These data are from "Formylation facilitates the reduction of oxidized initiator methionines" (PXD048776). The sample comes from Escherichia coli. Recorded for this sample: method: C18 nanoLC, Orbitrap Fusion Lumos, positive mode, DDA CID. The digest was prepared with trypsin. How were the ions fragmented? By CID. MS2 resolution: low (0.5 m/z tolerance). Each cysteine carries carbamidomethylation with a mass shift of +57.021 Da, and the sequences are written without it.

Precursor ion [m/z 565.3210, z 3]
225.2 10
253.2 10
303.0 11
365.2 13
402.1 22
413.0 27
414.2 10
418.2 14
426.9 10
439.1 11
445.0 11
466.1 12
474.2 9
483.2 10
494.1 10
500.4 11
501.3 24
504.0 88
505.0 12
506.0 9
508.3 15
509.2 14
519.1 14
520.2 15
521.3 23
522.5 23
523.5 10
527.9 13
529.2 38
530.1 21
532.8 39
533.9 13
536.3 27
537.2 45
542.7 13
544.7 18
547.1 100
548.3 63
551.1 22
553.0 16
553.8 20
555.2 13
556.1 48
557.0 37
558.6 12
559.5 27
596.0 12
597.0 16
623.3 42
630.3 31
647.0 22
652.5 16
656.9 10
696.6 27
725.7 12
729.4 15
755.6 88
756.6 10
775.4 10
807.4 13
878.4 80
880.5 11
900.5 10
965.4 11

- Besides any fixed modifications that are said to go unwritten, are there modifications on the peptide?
  Negative.

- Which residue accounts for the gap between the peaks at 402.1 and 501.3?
  Gap: 99.2 | Match: valine (V) | Residue mass: 99.1

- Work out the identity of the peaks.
  y13++ 755.6, b6 623.3, b10++ 532.8, y5 630.3, y9++ 536.3, precursor-H2O+++ 559.5, b13++ 696.6, y4 501.3, b12++ 647.0, y3 402.1, y6 729.4, y2 303.0, b9 965.4, b9++ or y4-H2O 483.2

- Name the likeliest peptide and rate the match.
  ALPELVDQVVEVVQR
Reliability: 99%
Next best: none

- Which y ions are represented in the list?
  y2, y3, y4, y5, y6, y9 and y13.

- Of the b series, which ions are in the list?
  b6, b9, b10, b12 and b13.

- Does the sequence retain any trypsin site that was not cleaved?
  Missed sites: 0.